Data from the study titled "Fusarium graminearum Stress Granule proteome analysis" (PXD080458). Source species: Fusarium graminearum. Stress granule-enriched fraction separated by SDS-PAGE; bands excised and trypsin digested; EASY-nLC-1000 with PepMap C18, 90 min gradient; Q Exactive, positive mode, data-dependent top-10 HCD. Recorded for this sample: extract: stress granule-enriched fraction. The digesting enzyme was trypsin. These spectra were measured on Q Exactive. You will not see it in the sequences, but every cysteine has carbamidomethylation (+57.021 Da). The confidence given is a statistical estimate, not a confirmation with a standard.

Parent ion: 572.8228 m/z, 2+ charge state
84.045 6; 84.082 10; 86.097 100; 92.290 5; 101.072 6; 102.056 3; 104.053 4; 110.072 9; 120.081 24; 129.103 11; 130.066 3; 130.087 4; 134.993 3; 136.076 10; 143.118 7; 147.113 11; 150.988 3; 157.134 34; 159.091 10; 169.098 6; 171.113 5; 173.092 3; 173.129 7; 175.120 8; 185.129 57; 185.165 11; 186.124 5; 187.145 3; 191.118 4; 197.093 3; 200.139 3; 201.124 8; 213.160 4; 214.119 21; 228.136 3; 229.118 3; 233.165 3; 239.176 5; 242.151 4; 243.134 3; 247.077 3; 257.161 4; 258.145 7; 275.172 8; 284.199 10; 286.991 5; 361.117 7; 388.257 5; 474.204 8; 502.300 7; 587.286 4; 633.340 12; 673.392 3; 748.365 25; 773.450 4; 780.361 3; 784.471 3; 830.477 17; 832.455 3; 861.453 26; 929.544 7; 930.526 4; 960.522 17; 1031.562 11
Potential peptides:
1. IAVLDMNLQK | 0.99
Modified residues: none
Formula: C50H89N13O15S
Calculated monoisotopic mass: 1143.6322 Da
Error: -1.0 ppm
Matched intensity: 70%
Backbone bonds with an ion: 9 of 9
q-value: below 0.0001
Protein: T-complex protein 1 subunit alpha (FUG_LOCUS337065, A0A2H3HD87)
Species: Gibberella zeae
Peak assignments:
84.045 6 (imm Q-NH3); 84.082 10 (imm K-NH3); 86.097 100 (imm L/I); 92.290 5 (unknown); 101.072 6 (imm Q); 102.056 3 (unknown); 104.053 4 (imm M); 110.072 9 (unknown); 120.081 24 (unknown); 129.103 11 (y1-H2O); 130.066 3 (unknown); 130.087 4 (y1-NH3); 134.993 3 (unknown); 136.076 10 (unknown); 143.118 7 (internal-AV-CO); 147.113 11 (y1); 150.988 3 (unknown); 157.134 34 (a2); 159.091 10 (unknown); 169.098 6 (unknown); 171.113 5 (internal-AV); 173.092 3 (unknown); 173.129 7 (unknown); 175.120 8 (unknown); 185.129 57 (b2); 185.165 11 (internal-VL-CO); 186.124 5 (unknown); 187.145 3 (unknown); 191.118 4 (unknown); 197.093 3 (unknown); 200.139 3 (internal-NL-CO); 201.124 8 (internal-LD-CO); 213.160 4 (internal-VL); 214.119 21 (unknown); 228.136 3 (internal-NL); 229.118 3 (internal-LD); 233.165 3 (unknown); 239.176 5 (unknown); 242.151 4 (internal-LQ); 243.134 3 (unknown); 247.077 3 (internal-DM); 257.161 4 (y2-H2O); 258.145 7 (y2-NH3); 275.172 8 (y2); 284.199 10 (b3); 286.991 5 (unknown); 361.117 7 (internal-DMN); 388.257 5 (y3); 474.204 8 (internal-LDMN); 502.300 7 (y4); 587.286 4 (unknown); 633.340 12 (y5); 673.392 3 (unknown); 748.365 25 (y6); 773.450 4 (unknown); 780.361 3 (unknown); 784.471 3 (unknown); 830.477 17 (unknown); 832.455 3 (unknown); 861.453 26 (y7); 929.544 7 (unknown); 930.526 4 (unknown); 960.522 17 (y8); 1031.562 11 (y9)